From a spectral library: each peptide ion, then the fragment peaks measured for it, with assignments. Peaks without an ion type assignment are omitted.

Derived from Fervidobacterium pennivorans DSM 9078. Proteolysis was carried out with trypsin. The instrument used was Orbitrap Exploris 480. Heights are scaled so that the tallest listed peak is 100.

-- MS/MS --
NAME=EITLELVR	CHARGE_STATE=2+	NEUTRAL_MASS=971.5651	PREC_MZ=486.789
"ProductMz","rel_int","ion"
"175.119","43","y1"
"215.139","100","a2"
"225.123","8","b2-H2O"
"243.134","20","b2"
"257.161","6","y2-NH3"
"274.188","10","y2"
"326.171","15","b3-H2O"
"344.183","9","b3"
"387.271","26","y3"
"498.305","6","y4-H2O"
"516.313","65","y4"
"629.398","32","y5"
"730.445","80","y6"
Confidence in the match: confident

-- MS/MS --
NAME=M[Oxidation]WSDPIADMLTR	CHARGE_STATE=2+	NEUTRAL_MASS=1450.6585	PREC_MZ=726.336
"ProductMz","rel_int","ion"
"159.091","7","imm. W"
"175.119","16","y1"
"183.149","8","internal PI-CO"
"211.144","4","internal PI"
"259.143","9","y2-NH3"
"270.123","11","b2-CH4SO"
"276.168","4","y2"
"306.127","50","a2"
"316.112","3","b2-H2O"
"334.122","26","b2"
"357.155","4","b3-CH4SO"
"372.228","12","y3-NH3"
"389.252","10","y3"
"421.153","9","b3"
"458.750","6","y8^2+"
"472.182","7","b4-CH4SO"
"520.291","20","y4"
"536.180","7","b4"
"635.317","8","y5"
"694.340","4","precursor-CH4SO^2+"
"706.355","19","y6"
"819.439","6","y7"
"916.491","100","y8"
"1031.518","22","y9"
"1100.547","3","y10-H2O"
"1118.548","43","y10"
"1304.628","5","y11"
Confidence in the match: confident

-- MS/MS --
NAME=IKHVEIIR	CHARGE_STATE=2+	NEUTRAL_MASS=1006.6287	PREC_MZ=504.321
"ProductMz","rel_int","ion"
"158.092","6","y1-NH3"
"175.119","40","y1"
"209.139","14","internal HV-CO"
"224.175","3","b2-H2O"
"225.156","2","b2-NH3"
"237.134","11","internal HV"
"242.186","9","b2"
"271.175","3","y2-NH3"
"288.204","4","y2"
"361.233","6","b3-H2O"
"366.174","2","internal HVE"
"379.243","3","b3"
"383.731","100","y6^2+"
"401.286","6","y3"
"439.266","3","y7-NH3^2+"
"447.779","16","y7^2+"
"530.329","31","y4"
"629.397","55","y5"
"766.456","68","y6"
"894.552","5","y7"
Confidence in the match: confident

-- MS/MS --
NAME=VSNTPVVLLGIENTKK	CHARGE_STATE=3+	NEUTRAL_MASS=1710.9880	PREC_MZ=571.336
"ProductMz","rel_int","ion"
"129.102","100","y1-H2O"
"130.087","16","y1-NH3"
"147.113","25","y1"
"159.113","38","a2"
"187.108","23","b2"
"275.208","9","y2"
"283.142","13","b3-H2O"
"296.196","26","internal PVV"
"490.294","10","y4"
"679.377","15","b7-H2O"
"680.366","17","b7-NH3"
"706.431","14","y13^2+"
"789.447","83","y7"
"902.525","47","y8"
"1015.613","47","y9"
"1114.681","31","y10"
"1310.803","19","y12"
Confidence in the match: confident

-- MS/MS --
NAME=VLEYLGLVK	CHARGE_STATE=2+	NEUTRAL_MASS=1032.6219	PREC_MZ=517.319
"ProductMz","rel_int","ion"
"129.102","19","y1-H2O"
"130.087","9","y1-NH3"
"136.076","100","imm. Y"
"147.113","18","y1"
"185.165","43","a2"
"213.160","13","b2"
"246.181","13","y2"
"284.196","5","internal LGL"
"359.265","3","y3"
"406.195","5","internal LEY"
"416.288","9","y4"
"463.218","4","internal EYLG"
"529.372","6","y5"
"692.431","10","y6"
"821.476","26","y7"
"934.564","10","y8"
Confidence in the match: confident